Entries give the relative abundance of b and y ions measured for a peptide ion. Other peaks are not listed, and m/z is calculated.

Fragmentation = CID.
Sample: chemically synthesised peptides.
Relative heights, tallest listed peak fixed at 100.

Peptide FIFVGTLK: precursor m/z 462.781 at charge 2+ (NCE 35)
-----
261.160;29.0 [b2]
408.228;4.0 [b3]
418.266;5.0 [y4]
507.297;2.0 [b4]
517.334;7.0 [y5]
664.403;100.0 [y6]
665.366;25.0 [b6]
777.487;2.0 [y7]
-----

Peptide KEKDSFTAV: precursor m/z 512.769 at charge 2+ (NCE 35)
-----
189.123;13.8 [y2]
258.145;3.4 [b2]
290.171;4.6 [y3]
368.187;3.4 [b6++]
386.240;6.9 [b3]
418.711;14.9 [b7++]
437.239;9.2 [y4]
448.722;1.1 [y8++]
454.230;100.0 [b8++]
501.267;10.3 [b4]
524.271;1.1 [y5]
588.299;3.4 [b5]
735.367;23.0 [b6]
767.393;11.5 [y7]
836.415;32.2 [b7]
896.436;32.2 [y8]
907.452;16.1 [b8]
-----

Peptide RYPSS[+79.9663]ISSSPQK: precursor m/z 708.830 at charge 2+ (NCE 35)
-----
275.171;9.0 [y2]
317.164;2.0 [y6++]
320.172;70.0 [b2]
372.224;72.0 [y3]
373.706;12.0 [y7++]
392.673;2.0 [b6++]
417.224;4.0 [b3]
457.205;2.0 [y8++]
459.256;47.0 [y4]
504.257;14.0 [b4]
523.221;1.0 [b9++]
546.288;33.0 [y5]
549.247;3.0 [y10++]
571.748;18.0 [b10++]
630.779;5.0 [y11++]
633.320;100.0 [y6]
635.777;8.0 [b11++]
671.255;9.0 [b5]
746.404;65.0 [y7]
784.339;3.0 [b6]
871.371;7.0 [b7]
913.403;10.0 [y8]
958.403;5.0 [b8]
1000.435;8.0 [y9]
1045.435;12.0 [b9]
1097.487;81.0 [y10]
1142.488;9.0 [b10]
1260.551;4.0 [y11]
1270.546;28.0 [b11]
-----

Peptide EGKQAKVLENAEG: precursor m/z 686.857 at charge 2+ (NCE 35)
-----
205.082;2.9 [y2]
276.119;2.9 [y3]
315.166;13.2 [b3]
371.216;1.5 [b7++]
390.162;8.8 [y4]
427.758;5.9 [b8++]
430.230;2.9 [y8++]
443.225;4.4 [b4]
465.748;4.4 [y9++]
492.280;5.9 [b9++]
514.262;11.8 [b5]
519.205;17.7 [y5]
529.777;4.4 [y10++]
549.301;11.8 [b10++]
584.820;35.3 [b11++]
593.825;26.5 [y11++]
622.336;30.9 [y12++]
632.289;36.8 [y6]
642.357;25.0 [b6]
649.341;100.0 [b12++]
731.357;11.8 [y7]
741.425;22.1 [b7]
854.509;30.9 [b8]
859.452;19.1 [y8]
930.489;22.1 [y9]
983.552;27.9 [b9]
1058.548;13.2 [y10]
1097.595;5.9 [b10]
1168.632;7.4 [b11]
1186.643;4.4 [y11]
-----

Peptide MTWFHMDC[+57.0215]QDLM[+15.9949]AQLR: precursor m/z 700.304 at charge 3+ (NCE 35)
-----
233.095;4.0 [b2]
244.153;2.0 [y4++]
288.203;17.0 [y2]
317.671;3.0 [y5++]
374.213;7.0 [y6++]
416.262;19.0 [y3]
417.675;3.0 [b6++]
419.175;1.0 [b3]
431.726;3.0 [y7++]
475.188;5.0 [b7++]
487.299;54.0 [y4]
495.755;13.0 [y8++]
555.204;5.0 [b8++]
566.243;6.0 [b4]
575.771;17.0 [y9++]
619.233;21.0 [b9++]
633.284;7.0 [y10++]
634.334;77.0 [y5]
676.746;63.0 [b10++]
733.289;40.0 [b11++]
747.418;23.0 [y6]
767.334;11.0 [y12++]
806.806;38.0 [b12++]
834.343;6.0 [b6]
840.868;14.0 [y13++]
842.325;10.0 [b13++]
862.445;27.0 [y7]
906.354;27.0 [b14++]
933.908;100.0 [y14++]
949.370;14.0 [b7]
962.896;31.0 [b15++]
984.432;36.0 [y15++]
990.504;7.0 [y8]
1109.400;8.0 [b8]
1150.534;1.0 [y9]
1237.459;3.0 [b9]
1352.486;7.0 [b10]
1465.570;3.0 [b11]
-----

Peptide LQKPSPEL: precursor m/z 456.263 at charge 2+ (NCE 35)
-----
132.102;2.0 [y1]
242.150;48.0 [b2]
261.145;1.0 [y2]
326.195;3.0 [b6++]
358.197;19.0 [y3]
370.245;7.0 [b3]
390.716;62.0 [b7++]
399.721;16.0 [y7++]
445.229;2.0 [y4]
542.282;32.0 [y5]
554.330;9.0 [b5]
651.382;3.0 [b6]
670.377;100.0 [y6]
780.425;18.0 [b7]
798.436;12.0 [y7]
-----

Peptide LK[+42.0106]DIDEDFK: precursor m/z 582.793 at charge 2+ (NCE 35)
-----
284.197;25.0 [b2]
294.181;18.0 [y2]
399.224;13.0 [b3]
409.208;4.0 [y3]
512.308;6.0 [b4]
526.251;13.0 [y8++]
538.251;11.0 [y4]
627.335;7.0 [b5]
653.278;13.0 [y5]
756.377;2.0 [b6]
766.362;13.0 [y6]
871.404;19.0 [b7]
881.389;100.0 [y7]
1018.473;2.0 [b8]
1051.494;4.0 [y8]
-----

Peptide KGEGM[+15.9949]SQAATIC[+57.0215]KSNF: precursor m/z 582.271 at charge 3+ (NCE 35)
-----
166.086;2.0 [y1]
280.129;2.0 [y2]
303.631;1.0 [b6++]
315.166;1.0 [b3]
367.161;2.0 [y3]
372.188;1.0 [b4]
384.689;3.0 [y6++]
403.179;4.0 [b8++]
435.213;6.0 [y7++]
438.698;4.0 [b9++]
470.731;3.0 [y8++]
489.221;10.0 [b10++]
495.256;4.0 [y4]
506.250;1.0 [y9++]
519.223;100.0 [b5]
545.763;11.0 [b11++]
570.279;16.0 [y10++]
606.255;2.0 [b6]
625.779;2.0 [b12++]
655.287;26.0 [y5]
689.826;3.0 [b13++]
733.342;7.0 [b14++]
734.314;7.0 [b7]
768.371;7.0 [y6]
790.364;48.0 [b15++]
805.351;4.0 [b8]
808.856;3.0 [y15++]
869.419;7.0 [y7]
876.388;4.0 [b9]
940.456;1.0 [y8]
977.436;2.0 [b10]
-----

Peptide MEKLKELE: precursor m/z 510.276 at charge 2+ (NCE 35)
-----
148.060;7.7 [y1]
261.145;38.5 [y2]
380.234;35.9 [y6++]
389.185;20.5 [b3]
390.187;7.7 [y3]
436.749;61.5 [b7++]
444.755;12.8 [y7++]
502.269;100.0 [b4]
518.282;17.9 [y4]
630.364;12.8 [b5]
631.366;53.9 [y5]
759.461;97.4 [y6]
872.491;38.5 [b7]
888.504;17.9 [y7]
-----

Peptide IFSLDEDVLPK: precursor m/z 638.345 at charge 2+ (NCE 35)
-----
244.166;14.1 [y2]
261.160;16.5 [b2]
348.192;7.1 [b3]
357.250;10.6 [y3]
456.318;4.7 [y4]
461.276;1.2 [b4]
508.269;5.9 [y9++]
571.345;9.4 [y5]
576.303;9.4 [b5]
581.803;20.0 [y10++]
700.388;10.6 [y6]
705.345;1.2 [b6]
815.415;31.8 [y7]
820.372;2.4 [b7]
919.441;8.2 [b8]
928.499;15.3 [y8]
1015.531;100.0 [y9]
1032.525;16.5 [b9]
1162.599;3.5 [y10]
-----

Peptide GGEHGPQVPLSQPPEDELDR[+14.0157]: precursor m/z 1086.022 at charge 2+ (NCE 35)
-----
381.152;4.0 [b4]
417.246;2.0 [y3]
438.173;6.0 [b5]
546.288;7.0 [y4]
600.281;1.0 [y10++]
661.315;5.0 [y5]
663.284;4.0 [b7]
705.349;1.0 [y12++]
762.353;51.0 [b8]
790.358;2.0 [y6]
859.406;2.0 [b9]
867.439;3.0 [y15++]
877.903;1.0 [b17++]
887.411;5.0 [y7]
895.950;9.0 [y16++]
964.479;19.0 [y17++]
972.490;11.0 [b10]
984.463;68.0 [y8]
1029.000;6.0 [y18++]
1057.511;3.0 [y19++]
1059.522;4.0 [b11]
1112.522;3.0 [y9]
1187.580;37.0 [b12]
1199.554;10.0 [y10]
1312.638;1.0 [y11]
1409.691;100.0 [y12]
1508.759;10.0 [y13]
1510.729;3.0 [b15]
1625.755;8.0 [b16]
1733.870;10.0 [y15]
1790.892;7.0 [y16]
1867.882;2.0 [b18]
1982.909;6.0 [b19]
-----

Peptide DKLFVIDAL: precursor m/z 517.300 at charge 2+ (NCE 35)
-----
203.139;6.0 [y2]
244.129;5.0 [b2]
302.179;2.0 [b5++]
318.166;63.0 [y3]
357.213;12.0 [b3]
358.721;5.0 [b6++]
431.250;62.0 [y4]
451.753;77.0 [b8++]
459.787;6.0 [y8++]
504.282;47.0 [b4]
530.318;37.0 [y5]
603.350;62.0 [b5]
677.387;15.0 [y6]
716.434;100.0 [b6]
790.471;10.0 [y7]
831.461;12.0 [b7]
902.498;37.0 [b8]
-----